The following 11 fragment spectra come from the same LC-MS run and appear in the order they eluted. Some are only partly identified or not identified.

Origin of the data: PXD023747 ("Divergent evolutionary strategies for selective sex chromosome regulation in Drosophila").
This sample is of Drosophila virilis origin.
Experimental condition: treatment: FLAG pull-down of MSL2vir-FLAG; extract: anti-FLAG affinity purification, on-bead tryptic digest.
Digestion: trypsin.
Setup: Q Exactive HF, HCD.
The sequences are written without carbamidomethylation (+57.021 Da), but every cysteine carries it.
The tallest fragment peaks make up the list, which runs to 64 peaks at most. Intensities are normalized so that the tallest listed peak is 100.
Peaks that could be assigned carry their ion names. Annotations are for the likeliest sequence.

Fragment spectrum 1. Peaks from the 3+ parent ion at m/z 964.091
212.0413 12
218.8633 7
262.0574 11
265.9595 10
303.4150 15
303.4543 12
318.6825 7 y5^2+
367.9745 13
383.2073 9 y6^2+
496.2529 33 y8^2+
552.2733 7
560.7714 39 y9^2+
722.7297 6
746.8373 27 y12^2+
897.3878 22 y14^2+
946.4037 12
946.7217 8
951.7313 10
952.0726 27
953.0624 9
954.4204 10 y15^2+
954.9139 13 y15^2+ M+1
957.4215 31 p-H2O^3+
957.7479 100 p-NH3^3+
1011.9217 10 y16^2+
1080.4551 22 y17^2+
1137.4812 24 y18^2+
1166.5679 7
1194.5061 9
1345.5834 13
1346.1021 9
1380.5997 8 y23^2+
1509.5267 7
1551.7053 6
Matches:
1) QATSNLNHDNWDQEDEPEERGTFR as its M+2 isotope 90%
Calculated mass: 2887.2394 Da | Bonds covered: 11 of 23 | Precursor neutral mass: 2889.251 Da (M+2 peak)

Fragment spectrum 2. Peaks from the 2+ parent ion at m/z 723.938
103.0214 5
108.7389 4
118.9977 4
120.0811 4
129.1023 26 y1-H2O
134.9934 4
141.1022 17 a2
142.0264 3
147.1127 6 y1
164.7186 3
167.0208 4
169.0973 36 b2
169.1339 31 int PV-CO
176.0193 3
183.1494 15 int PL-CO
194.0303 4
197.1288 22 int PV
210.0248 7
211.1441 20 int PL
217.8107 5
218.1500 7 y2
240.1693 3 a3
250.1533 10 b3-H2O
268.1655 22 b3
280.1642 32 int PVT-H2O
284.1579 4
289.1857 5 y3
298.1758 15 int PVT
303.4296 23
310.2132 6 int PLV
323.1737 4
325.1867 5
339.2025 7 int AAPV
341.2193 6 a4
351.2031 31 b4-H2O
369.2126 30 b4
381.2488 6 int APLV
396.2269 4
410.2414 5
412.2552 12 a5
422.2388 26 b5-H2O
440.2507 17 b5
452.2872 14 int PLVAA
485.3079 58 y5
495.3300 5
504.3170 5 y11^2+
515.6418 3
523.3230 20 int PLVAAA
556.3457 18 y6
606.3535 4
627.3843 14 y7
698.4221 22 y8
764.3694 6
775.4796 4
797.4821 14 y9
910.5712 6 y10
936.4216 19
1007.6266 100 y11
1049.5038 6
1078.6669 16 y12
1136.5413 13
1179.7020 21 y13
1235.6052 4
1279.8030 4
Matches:
1) APVTAPLVAAAPVAAK 99%
Calculated mass: 1445.8606 Da | Bonds covered: 13 of 15 | Precursor neutral mass: 1445.861 Da

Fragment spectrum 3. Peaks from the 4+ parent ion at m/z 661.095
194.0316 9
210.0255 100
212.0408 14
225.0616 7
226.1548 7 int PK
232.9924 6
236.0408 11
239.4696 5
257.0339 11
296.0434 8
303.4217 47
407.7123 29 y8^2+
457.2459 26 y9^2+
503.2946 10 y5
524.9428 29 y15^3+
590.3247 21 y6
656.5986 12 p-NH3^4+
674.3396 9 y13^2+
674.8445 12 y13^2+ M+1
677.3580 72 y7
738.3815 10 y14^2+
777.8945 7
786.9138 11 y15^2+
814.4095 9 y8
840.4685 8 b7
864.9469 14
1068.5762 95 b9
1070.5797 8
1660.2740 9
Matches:
1) QRLNLSQLDPKTFADVHSSGLASR as its M+1 isotope 45%
2) QRLN(deam)LSQLDPKTFADVHSSGLASR 30%
3) Q(deam)RLNLSQLDPKTFADVHSSGLASR 10%
4) QRLNLSQ(deam)LDPKTFADVHSSGLASR 5%
The extra dalton could be deamidation or an isotope peak.
Precursor neutral mass: 2640.351 Da (M+1 peak)

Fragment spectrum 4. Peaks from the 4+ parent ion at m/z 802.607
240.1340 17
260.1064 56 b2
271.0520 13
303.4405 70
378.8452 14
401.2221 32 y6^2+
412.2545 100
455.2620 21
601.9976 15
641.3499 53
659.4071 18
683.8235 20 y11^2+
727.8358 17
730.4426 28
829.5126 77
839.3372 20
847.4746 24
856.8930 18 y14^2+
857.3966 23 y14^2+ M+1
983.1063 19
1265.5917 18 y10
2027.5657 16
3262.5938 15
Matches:
1) MQGSEEEKIQAMMMQSTADYDPKTYHR as its M+2 isotope 55%
Precursor neutral mass: 3206.399 Da (M+2 peak)

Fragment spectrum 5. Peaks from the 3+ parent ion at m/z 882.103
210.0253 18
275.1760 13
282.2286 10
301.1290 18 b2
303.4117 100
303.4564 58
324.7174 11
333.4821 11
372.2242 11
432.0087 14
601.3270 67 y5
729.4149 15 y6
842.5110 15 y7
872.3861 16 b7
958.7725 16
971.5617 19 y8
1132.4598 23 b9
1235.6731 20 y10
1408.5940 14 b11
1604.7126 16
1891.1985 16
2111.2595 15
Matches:
1) HYNQTDLMELYTYELKPTVER as its M+1 isotope 90%
Calculated mass: 2642.2687 Da | Bonds covered: 8 of 20 | Precursor neutral mass: 2643.287 Da (M+1 peak)

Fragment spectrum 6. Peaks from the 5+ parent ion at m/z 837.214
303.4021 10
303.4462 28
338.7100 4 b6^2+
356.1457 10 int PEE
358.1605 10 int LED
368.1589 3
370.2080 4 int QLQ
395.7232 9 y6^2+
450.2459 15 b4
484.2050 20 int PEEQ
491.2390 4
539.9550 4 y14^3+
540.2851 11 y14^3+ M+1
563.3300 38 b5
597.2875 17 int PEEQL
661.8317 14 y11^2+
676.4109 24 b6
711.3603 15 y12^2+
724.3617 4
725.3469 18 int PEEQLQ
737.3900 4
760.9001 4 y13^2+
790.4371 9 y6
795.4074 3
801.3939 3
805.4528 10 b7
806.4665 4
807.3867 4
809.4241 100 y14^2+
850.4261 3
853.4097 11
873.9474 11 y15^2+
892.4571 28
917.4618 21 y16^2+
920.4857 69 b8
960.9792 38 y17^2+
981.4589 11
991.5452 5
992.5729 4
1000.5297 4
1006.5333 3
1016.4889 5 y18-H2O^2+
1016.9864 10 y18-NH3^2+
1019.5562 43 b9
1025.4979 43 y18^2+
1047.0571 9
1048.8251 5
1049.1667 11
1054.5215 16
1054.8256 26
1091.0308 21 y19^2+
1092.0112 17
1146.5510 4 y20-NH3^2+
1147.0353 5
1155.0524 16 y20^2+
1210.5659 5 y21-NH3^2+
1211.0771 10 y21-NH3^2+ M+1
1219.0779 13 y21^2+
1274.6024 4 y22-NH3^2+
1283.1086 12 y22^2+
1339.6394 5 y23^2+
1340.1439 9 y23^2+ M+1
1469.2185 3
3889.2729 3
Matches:
1) HAQLLLEDVPEEQLQQQMESSEPVVTSQTDTRMNLR as its M+2 isotope 98%
Calculated mass: 4179.0212 Da | Bonds covered: 20 of 35 | Precursor neutral mass: 4181.034 Da (M+2 peak)

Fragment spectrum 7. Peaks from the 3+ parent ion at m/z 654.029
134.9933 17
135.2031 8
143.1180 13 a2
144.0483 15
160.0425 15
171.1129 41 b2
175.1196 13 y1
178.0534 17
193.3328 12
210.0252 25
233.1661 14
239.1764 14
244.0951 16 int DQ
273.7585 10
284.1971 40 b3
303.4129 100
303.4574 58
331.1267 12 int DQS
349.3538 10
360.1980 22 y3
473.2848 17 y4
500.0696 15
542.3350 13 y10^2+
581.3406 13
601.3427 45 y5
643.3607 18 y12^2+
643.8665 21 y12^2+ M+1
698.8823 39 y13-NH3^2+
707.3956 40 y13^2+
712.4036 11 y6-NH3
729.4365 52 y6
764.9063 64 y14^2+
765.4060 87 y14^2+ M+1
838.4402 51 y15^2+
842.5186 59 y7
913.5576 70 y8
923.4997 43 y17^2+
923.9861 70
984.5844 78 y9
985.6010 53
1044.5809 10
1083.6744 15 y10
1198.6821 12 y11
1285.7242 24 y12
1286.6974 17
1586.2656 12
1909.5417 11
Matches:
1) IGLFDQSDVAALKQLGQR as its M+1 isotope 99%
Calculated mass: 1958.0585 Da | Bonds covered: 16 of 17 | Precursor neutral mass: 1959.065 Da (M+1 peak)

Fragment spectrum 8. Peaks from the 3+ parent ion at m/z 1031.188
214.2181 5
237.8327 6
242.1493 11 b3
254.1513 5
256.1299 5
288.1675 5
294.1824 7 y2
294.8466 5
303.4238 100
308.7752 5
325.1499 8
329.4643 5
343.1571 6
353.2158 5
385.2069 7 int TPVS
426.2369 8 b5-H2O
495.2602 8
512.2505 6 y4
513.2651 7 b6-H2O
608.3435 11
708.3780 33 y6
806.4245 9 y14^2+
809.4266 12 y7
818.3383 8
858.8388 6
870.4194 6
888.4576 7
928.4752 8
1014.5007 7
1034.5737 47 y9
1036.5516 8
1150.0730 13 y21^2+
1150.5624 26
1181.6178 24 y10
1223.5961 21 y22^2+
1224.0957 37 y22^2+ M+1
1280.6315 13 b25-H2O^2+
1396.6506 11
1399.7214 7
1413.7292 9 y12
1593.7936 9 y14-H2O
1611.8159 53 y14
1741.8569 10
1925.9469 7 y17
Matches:
1) AVATTSIFGNTTANEPTTMFPKTPVSMFK as its M+2 isotope 55%
2) AVATTSIFGNTTAN(deam)EPTTMFPKTPVSMFK as its M+1 isotope 20%
3) AVATTSIFGN(deam)TTANEPTTMFPKTPVSMFK as its M+1 isotope 10%
The extra dalton could be deamidation or an isotope peak.
Precursor neutral mass: 3090.542 Da (M+2 peak)

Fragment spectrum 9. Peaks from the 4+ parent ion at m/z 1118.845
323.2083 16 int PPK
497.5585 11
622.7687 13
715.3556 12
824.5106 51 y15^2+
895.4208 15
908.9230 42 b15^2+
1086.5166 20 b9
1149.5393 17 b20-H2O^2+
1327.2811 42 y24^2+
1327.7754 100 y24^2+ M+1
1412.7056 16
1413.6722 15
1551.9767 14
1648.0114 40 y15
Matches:
1) IVPRDCGCKPCICTVPEVSSVFIFPPKPKDVLTITLTPK as its M+3 isotope 60%
Precursor neutral mass: 4471.351 Da (M+3 peak)

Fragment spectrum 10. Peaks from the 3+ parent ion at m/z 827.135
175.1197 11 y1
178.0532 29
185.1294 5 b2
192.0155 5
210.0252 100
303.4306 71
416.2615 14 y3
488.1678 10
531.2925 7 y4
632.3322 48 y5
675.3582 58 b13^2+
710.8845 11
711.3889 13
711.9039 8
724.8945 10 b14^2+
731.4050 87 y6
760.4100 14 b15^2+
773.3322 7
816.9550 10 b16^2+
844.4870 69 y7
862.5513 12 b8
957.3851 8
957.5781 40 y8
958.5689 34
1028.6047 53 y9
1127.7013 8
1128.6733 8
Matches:
1) LALKHSLVGAEDDVALIVTDLQR as its M+3 isotope 99%
Calculated mass: 2475.3697 Da | Bonds covered: 11 of 22 | Precursor neutral mass: 2478.383 Da (M+3 peak)

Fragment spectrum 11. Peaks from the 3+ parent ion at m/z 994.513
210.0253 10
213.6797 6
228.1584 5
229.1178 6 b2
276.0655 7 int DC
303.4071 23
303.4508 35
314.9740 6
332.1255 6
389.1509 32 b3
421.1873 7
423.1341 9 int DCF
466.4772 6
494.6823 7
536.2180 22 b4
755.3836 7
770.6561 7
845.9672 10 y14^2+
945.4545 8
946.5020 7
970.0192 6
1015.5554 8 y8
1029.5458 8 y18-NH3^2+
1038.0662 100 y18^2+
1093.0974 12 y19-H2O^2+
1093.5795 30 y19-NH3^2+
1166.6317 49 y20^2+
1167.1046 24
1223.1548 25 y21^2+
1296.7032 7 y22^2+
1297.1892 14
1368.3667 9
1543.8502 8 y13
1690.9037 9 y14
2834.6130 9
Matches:
1) IDCFLEQPTSVFGETLKQQVEDRLK as its M+1 isotope 90%
Calculated mass: 2979.5012 Da | Bonds covered: 8 of 24 | Precursor neutral mass: 2980.517 Da (M+1 peak)